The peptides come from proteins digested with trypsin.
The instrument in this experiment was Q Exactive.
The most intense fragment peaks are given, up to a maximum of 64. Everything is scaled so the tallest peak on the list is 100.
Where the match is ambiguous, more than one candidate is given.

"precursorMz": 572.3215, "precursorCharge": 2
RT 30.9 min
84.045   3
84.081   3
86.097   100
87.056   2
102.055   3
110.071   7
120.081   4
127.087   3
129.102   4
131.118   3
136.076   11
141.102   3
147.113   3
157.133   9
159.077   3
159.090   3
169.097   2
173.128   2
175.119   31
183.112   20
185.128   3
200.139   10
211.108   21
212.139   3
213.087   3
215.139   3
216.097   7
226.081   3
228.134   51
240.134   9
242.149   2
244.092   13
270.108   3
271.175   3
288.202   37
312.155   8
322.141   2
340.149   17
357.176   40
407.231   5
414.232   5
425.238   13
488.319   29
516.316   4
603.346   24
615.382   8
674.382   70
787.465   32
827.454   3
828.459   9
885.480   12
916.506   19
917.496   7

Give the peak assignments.
86.097 L/I immonium | 674.382 y6 | 228.134 b2 | 357.176 b3 | 288.202 y2 | 787.465 y7 | 175.119 y1 | 488.319 y4 | 603.346 y5 | 211.108 b2-17 | 916.506 y8 | 340.149 b3-17 | 244.092 int(NE) | 200.139 a2 | 157.133 int(IA-28) | 216.097 int(NE-28) | 102.055 E immonium | 271.175 y2-17 | 226.081 int(NE-18) | 84.045 E-18 immonium | 185.128 int(IA) | 87.056 N immonium

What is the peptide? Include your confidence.
LNEIADTVLR [very high]

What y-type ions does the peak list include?
y1, y2, y4, y5, y6, y7 and y8.